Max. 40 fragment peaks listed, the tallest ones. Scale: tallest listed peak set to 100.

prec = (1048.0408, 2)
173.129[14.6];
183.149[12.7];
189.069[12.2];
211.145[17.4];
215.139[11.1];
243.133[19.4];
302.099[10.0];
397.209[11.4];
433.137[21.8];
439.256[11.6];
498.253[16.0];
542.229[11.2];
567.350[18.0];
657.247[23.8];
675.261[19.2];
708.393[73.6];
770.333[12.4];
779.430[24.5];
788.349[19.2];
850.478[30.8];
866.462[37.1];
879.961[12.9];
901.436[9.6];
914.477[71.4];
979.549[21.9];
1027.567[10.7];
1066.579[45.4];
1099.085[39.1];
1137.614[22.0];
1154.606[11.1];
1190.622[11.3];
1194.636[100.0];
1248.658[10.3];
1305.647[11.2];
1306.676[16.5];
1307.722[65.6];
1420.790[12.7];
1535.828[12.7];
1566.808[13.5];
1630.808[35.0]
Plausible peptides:
  ELMGEDILGASLSAPLTSYK - 0.99
Mass error: +5.5 ppm | Backbone bonds with an ion: 13 of 19 | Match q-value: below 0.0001 | Taxon: Bos taurus | Measured neutral mass: 2094.067 Da
Fragment matches: internal-PL-CO (183.149); internal-MG (189.069); internal-PL (211.145); a2 (215.139); b2 (243.133); internal-GED (302.099); y3 (397.209); internal-MGED (433.137); y4 (498.253); b5-H2O (542.229); b6-H2O (657.247); b6 (675.261); y6 (708.393); b7-H2O (770.333); y7 (779.430); b7 (788.349); y8 (866.462); b8 (901.436); y9 (979.549); y10 (1066.579); y11 (1137.614); y12 (1194.636); y13 (1307.722); y14 (1420.790); y15 (1535.828)

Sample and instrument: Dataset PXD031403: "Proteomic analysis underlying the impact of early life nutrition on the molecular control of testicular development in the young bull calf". The sample analysed here came from Bos taurus. Holstein bull calves were fed a high or moderate plane of nutrition for the first 12 weeks of life. Testes parenchyma proteomes were compared to see how early life nutrition affects testicular development. Recorded for this sample: material: testes parenchyma. The enzyme used for digestion was trypsin. The peptide ions were fragmented by HCD; the mass spectrometer was Q Exactive.